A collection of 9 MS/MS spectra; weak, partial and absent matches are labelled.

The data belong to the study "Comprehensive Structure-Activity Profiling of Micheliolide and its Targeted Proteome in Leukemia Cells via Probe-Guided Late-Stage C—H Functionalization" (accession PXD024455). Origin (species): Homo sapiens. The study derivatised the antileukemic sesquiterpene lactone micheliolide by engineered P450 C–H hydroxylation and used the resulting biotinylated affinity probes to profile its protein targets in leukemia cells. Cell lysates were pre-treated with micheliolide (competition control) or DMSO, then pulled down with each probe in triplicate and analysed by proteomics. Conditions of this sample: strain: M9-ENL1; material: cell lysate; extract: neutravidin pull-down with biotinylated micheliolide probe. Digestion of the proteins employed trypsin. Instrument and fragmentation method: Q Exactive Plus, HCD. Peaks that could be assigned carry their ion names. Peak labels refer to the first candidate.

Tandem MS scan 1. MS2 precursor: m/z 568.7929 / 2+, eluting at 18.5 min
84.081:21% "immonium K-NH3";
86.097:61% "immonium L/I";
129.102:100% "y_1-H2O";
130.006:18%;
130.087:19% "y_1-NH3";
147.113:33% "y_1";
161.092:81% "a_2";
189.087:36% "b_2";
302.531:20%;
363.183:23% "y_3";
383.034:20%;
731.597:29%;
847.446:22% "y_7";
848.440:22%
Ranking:
- STTNELKSEK [0.90]
Backbone bonds with an ion: 4 of 9
Protein's organism: Homo sapiens
Residues whose order the peaks leave open: S1-T2, N4-K7, S8-E9

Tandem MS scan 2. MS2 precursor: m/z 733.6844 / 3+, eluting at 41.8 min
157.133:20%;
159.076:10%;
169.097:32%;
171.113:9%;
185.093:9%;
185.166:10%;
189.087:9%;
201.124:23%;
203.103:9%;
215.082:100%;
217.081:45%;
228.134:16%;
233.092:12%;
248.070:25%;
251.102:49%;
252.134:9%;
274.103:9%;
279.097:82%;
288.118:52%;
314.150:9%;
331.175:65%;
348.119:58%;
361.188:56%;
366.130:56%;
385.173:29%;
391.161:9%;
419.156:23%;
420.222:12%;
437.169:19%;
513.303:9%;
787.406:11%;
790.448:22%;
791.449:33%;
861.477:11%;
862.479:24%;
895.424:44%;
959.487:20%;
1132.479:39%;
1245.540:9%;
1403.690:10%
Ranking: no reliable match

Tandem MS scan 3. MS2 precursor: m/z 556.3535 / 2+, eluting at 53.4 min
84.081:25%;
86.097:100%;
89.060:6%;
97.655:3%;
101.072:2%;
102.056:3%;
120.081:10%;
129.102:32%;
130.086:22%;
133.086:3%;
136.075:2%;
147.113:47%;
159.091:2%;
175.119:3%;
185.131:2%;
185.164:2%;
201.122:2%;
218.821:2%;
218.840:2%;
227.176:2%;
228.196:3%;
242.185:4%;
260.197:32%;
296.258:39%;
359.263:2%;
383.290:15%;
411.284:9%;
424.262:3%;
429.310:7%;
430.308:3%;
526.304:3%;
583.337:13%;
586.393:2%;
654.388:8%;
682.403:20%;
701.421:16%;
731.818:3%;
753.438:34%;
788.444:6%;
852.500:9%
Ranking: unknown

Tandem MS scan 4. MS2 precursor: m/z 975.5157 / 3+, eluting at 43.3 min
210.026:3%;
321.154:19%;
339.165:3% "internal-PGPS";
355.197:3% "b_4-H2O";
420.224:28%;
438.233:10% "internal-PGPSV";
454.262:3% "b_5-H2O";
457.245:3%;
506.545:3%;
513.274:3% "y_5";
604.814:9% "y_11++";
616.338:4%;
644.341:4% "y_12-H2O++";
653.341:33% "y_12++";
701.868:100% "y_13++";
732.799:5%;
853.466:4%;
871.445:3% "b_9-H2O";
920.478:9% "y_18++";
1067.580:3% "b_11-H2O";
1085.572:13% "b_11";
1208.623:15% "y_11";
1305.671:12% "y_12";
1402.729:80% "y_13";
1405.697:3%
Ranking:
- AVTTVTQSTPVPGPSVPPPEELQVSPGPR [0.60]

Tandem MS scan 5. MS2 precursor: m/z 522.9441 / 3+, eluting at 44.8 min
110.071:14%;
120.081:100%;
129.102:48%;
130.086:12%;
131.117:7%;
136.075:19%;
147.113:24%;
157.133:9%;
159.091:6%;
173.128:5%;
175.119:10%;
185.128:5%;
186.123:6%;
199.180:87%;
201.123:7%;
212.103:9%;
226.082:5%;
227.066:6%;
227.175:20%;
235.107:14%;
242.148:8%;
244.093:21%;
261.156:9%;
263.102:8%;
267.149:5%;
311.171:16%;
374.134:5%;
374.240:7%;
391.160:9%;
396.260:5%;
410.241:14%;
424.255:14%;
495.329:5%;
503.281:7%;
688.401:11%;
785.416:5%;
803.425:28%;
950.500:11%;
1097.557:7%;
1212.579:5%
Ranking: no confident match

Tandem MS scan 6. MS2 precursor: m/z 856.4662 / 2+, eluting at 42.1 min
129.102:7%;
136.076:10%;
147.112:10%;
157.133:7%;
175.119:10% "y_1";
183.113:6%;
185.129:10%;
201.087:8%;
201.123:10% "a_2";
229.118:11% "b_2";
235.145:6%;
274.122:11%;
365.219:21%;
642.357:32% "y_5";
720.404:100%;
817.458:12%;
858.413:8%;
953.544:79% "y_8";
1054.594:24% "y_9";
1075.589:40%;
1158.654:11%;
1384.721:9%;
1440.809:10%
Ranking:
- LDVTTQTPLTPEQLR [0.90]
Backbone bonds with an ion: 5 of 14
Protein's organism: Homo sapiens
Residues whose order the peaks leave open: L1-D2, V3-Q6, P8-T10, P11-L14

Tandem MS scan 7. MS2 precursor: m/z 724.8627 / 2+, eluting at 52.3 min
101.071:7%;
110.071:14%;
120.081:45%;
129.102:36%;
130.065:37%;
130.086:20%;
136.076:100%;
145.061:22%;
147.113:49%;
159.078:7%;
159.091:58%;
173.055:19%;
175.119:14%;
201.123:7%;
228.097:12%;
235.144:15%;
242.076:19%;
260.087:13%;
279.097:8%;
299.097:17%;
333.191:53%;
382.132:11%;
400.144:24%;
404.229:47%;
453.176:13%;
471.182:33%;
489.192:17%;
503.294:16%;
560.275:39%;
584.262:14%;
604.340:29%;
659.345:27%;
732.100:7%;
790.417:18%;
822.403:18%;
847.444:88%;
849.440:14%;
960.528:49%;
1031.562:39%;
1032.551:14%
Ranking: none found

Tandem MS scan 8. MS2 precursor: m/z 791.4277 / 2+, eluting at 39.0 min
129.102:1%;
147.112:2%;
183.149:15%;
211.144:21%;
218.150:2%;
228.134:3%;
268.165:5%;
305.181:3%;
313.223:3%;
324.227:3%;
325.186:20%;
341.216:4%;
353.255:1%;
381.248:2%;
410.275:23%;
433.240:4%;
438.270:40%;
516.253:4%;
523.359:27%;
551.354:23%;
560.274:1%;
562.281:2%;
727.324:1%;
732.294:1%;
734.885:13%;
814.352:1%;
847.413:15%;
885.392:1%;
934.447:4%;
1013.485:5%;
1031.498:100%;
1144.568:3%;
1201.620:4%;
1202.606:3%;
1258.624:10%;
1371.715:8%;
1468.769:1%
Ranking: no peptide assigned

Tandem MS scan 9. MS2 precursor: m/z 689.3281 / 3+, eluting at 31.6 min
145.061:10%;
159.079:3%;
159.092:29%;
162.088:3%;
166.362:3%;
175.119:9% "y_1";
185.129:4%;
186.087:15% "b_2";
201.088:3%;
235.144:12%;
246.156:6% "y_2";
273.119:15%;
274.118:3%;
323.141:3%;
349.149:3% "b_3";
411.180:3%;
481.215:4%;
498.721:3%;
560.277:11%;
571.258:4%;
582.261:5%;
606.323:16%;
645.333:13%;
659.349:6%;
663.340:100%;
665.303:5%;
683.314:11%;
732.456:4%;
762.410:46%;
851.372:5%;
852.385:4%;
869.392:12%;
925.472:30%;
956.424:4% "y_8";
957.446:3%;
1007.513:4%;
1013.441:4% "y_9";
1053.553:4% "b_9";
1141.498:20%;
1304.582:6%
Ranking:
- NAYIMIAIYGTNFC[+57.0215]TSAR [0.65]